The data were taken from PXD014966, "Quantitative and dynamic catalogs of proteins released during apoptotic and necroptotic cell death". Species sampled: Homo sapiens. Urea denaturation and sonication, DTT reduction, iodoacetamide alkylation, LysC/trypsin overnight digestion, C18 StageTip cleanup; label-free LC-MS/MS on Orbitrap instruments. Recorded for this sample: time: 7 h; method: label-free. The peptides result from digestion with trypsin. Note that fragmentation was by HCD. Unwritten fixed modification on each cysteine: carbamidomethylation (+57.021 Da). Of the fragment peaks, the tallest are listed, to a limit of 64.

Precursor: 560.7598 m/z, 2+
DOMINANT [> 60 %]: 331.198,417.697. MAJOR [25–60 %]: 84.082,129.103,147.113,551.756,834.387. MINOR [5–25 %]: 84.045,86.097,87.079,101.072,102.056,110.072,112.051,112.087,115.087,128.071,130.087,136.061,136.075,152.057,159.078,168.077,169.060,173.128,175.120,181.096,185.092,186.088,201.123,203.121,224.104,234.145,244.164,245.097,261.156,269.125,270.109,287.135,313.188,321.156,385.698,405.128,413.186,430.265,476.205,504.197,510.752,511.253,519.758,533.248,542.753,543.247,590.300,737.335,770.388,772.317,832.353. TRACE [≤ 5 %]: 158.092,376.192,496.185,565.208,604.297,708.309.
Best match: QGTPM(ox)CVPSK
Confidence in the match: almost certain, 99%
Next best: none in contention
Modified residues: oxidation on M5; Molecular formula: C45H77N13O16S2; Theoretical neutral mass: 1119.5053 Da; Error: -0.2 ppm; Intensity explained: 68%; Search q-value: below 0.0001; Source protein: Eukaryotic translation initiation factor 5B (EIF5B, O60841); Position in protein: 1121-1130; Species: Homo sapiens; Measured neutral mass: 1119.505 Da; Order taken from the database: Q1-G2
Fragment annotation: 84.045: Imm-Q-NH3 | 84.082: Imm-K-NH3 | 101.072: a1 | 129.103: y1-H2O | 130.087: y1-NH3 | 147.113: y1 | 158.092: a2 | 159.078: int. GT | 168.077: b2-H2O | 169.060: b2-NH3 | 185.092: int. PS | 186.088: b2 | 234.145: y2 | 245.097: int. PM(ox) | 269.125: b3-H2O | 270.109: b3-NH3 | 287.135: b3 | 313.188: y3-H2O | 331.198: y3 | 385.698: y7-CH4SO++ | 405.128: int. PM(ox)C | 417.697: y7++ | 430.265: y4 | 504.197: int. PM(ox)CV | 551.756: parent-H2O++ | 590.300: y5 | 737.335: y6 | 770.388: y7-CH4SO | 772.317: b7-H2O | 834.387: y7